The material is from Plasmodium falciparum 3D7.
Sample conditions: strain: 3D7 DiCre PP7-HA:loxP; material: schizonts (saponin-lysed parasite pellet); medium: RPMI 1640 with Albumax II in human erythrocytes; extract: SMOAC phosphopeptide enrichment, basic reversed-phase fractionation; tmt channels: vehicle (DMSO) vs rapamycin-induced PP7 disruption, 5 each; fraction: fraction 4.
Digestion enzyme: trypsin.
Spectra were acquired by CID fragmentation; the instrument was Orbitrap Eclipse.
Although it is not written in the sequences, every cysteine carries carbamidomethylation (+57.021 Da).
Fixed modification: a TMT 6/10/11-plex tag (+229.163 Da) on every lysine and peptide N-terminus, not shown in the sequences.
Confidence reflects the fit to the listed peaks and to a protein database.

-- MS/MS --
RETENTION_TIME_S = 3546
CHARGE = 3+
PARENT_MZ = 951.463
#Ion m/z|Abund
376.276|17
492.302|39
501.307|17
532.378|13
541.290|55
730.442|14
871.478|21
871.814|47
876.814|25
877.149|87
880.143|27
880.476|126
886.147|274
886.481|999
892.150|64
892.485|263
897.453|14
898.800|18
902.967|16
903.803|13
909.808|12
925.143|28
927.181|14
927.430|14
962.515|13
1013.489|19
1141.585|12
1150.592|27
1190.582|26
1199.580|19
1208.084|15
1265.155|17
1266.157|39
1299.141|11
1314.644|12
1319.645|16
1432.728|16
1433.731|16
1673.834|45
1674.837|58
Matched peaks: {"y1": 376.276, "y6-H3PO4^2+": 492.302, "y2": 532.378, "y6^2+": 541.290, "y4-H3PO4": 730.442, "b6": 962.515, "b9": 1319.645, "b10": 1432.728, "b10 iso1": 1433.731, "b13-H3PO4": 1673.834, "b13-H3PO4 iso1": 1674.837}
Shortlist:
1. QQTVFENNEISAT[+79.9663]PRS[+79.9663]ERK (70%)
2. QQTVFENNEIS[+79.9663]ATPRS[+79.9663]ERK (20%)
Taxon: Plasmodium falciparum; Precursor neutral mass: 2851.367 Da